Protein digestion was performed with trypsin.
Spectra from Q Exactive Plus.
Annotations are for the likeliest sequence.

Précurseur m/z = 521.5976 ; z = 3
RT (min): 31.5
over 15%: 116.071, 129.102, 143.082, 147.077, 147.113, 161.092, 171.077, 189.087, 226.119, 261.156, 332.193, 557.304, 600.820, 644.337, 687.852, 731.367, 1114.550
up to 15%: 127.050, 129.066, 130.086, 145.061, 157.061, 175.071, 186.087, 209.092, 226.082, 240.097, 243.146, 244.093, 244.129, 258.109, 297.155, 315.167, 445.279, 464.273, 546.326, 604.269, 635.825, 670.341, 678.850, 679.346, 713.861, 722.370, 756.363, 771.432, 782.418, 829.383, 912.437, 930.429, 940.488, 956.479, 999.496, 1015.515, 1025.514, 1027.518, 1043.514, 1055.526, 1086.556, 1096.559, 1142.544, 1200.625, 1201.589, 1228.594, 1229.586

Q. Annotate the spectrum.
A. 147.113 y1 +K, 261.156 y2 +N, 332.193 y3 +A, 445.279 y4 +L, 546.326 y5 +T, 771.432 y7 +PQ, 464.273 y8(2+) +R, 557.304 y10(2+) +AD, 1200.625 y11 +S, 600.820 y11(2+), 644.337 y12(2+) +S, 687.852 y13(2+) +S, 731.367 y14(2+) +S, 189.087 b2 +TS, 129.102 y1-18, 130.086 y1-17, 243.146 y2-18, 244.129 y2-17, 315.167 y3-17, 635.825 y12-17(2+), 678.850 y13-18(2+), 679.346 y13-17(2+), 722.370 y14-18(2+), 171.077 b2-18, 258.109 b3-18, 161.092 a2, 147.077 int SS-28, 157.061 int SS-18, 175.071 int SS, 186.087 int AN, 226.119 int PQ

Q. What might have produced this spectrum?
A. {"TSSSSADRPQTLANK": "99%"}

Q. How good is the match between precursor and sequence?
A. By calculation the m/z is 521.5971, which means an error of +0.9 ppm.

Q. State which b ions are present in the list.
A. b2.

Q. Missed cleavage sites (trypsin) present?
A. No, none.